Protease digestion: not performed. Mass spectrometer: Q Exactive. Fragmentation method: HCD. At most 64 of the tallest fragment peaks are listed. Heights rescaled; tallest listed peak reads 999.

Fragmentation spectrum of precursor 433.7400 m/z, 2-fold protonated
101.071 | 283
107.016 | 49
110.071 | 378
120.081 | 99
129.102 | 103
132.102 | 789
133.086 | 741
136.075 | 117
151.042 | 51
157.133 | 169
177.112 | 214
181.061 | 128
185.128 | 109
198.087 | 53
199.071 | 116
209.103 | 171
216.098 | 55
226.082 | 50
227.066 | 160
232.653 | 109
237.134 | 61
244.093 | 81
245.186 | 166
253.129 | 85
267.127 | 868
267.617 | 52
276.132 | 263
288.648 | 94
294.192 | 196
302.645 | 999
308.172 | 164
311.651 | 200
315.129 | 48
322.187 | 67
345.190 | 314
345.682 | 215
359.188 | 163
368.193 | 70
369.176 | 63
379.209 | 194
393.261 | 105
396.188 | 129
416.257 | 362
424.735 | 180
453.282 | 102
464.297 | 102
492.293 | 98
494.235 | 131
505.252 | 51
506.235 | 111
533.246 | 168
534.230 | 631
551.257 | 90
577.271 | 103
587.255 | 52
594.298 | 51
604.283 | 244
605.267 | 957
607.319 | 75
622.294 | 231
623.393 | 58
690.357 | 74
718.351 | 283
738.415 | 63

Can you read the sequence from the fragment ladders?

Precursor (2+) at m/z 433.7400: neutral mass 865.465 Da.

Starting from water plus a proton (19.018), the y series reads from the C-terminus:
y1 132.102: +113.084 = L/I
y2 245.186: +113.084 = L/I
y4 453.282: +208.096 = a mass that would fit A + H
y6 623.393: +170.111 = a mass that would fit A + V, or G + L/I
y7 738.415: +115.022 = D
How far from the last y ion to MH+? 128.06 = Q

From the N-terminus, the b series, with one proton (1.007) as its origin:
b2 244.093: +243.086 = a mass that would fit D + Q, or E + N, or G + W
b3 315.129: +71.036 = A
b5 551.257: +236.128 = a mass that would fit H + V
b6 622.294: +71.037 = A
The gap from the last b ion to the whole peptide (MH+, less water) is 226.17, which corresponds to perhaps L/I + L/I

Across the two ladders, b 315.129 to the complement of y 453.282: 99.07 = V
Across the two ladders, b 551.257 to the complement of y 453.282: 137.06 = H

Spectrum assigned to QDAVHAIL (calc. 865.466 Da). Note that the steps do not separate L from I.

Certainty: 99%
Assigned peaks: 101.071 (a1); 110.071 (immonium H); 132.102 (y1); 157.133 (internal AI-CO); 185.128 (internal AI); 209.103 (internal HA); 216.098 (a2); 226.082 (b2-H2O); 227.066 (b2-NH3); 237.134 (internal VH); 244.093 (b2); 245.186 (y2); 267.127 (b5-H2O++); 267.617 (b5-NH3++); 276.132 (b5++); 302.645 (b6-H2O++); 308.172 (internal AVH); 311.651 (b6++); 315.129 (b3); 322.187 (internal HAI); 359.188 (b7-H2O++); 368.193 (b7++); 379.209 (internal AVHA); 396.188 (b4-H2O); 424.735 (prec-H2O++); 453.282 (y4); 533.246 (b5-H2O); 534.230 (b5-NH3); 551.257 (b5); 594.298 (a6); 604.283 (b6-H2O); 605.267 (b6-NH3); 622.294 (b6); 623.393 (y6); 718.351 (b7-NH3); 738.415 (y7)